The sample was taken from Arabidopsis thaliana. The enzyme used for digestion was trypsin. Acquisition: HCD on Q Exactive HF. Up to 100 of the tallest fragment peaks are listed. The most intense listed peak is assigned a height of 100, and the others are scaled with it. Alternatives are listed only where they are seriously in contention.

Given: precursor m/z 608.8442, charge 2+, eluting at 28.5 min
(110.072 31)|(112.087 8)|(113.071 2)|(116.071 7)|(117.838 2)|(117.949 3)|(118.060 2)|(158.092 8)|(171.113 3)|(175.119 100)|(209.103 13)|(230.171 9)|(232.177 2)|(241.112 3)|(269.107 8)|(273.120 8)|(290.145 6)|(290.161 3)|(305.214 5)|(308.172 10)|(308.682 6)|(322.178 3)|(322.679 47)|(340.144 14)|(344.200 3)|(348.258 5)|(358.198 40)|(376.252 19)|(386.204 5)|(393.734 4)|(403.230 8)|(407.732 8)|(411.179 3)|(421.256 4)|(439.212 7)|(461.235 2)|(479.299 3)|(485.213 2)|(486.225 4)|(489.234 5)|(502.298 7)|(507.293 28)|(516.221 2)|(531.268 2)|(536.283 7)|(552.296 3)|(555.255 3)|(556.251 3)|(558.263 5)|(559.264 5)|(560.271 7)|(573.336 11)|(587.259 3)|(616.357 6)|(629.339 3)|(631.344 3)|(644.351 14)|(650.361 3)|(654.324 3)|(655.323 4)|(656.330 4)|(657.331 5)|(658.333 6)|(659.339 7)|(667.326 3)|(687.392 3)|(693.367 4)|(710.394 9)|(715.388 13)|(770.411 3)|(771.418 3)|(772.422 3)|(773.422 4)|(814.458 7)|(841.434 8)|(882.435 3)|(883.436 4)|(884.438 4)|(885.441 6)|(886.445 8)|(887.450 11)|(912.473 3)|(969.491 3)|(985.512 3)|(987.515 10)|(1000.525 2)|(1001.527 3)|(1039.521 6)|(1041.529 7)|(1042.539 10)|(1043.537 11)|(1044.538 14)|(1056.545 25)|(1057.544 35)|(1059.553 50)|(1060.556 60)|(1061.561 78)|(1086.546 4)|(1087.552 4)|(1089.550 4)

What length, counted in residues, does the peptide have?
Number of residues: 8.

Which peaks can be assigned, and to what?
y1: 175.12
y2: 290.15
y3: 403.23
y4: 502.30
y5: 573.34
y6: 710.39
y7: 841.43
b1: 376.25
b2: 507.29
b3: 644.35
b4: 715.39
b4 2+: 358.20
b5: 814.46
b5 2+: 407.73
y1-NH3: 158.09
y2-NH3: 273.12
y3-NH3: 386.20
y6-NH3: 693.37
a1: 348.26
a2: 479.30
a3: 616.36
a4: 687.39
internal HAV: 308.17
internal MHA: 340.14
internal HAVI: 421.26
internal MHAV: 439.21
immonium H: 110.07
immonium R-NH3: 112.09
whole tag: 305.21

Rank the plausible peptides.
[+304.2071]-AMHAVIDR
Assignment confidence: near certain
Next best: none close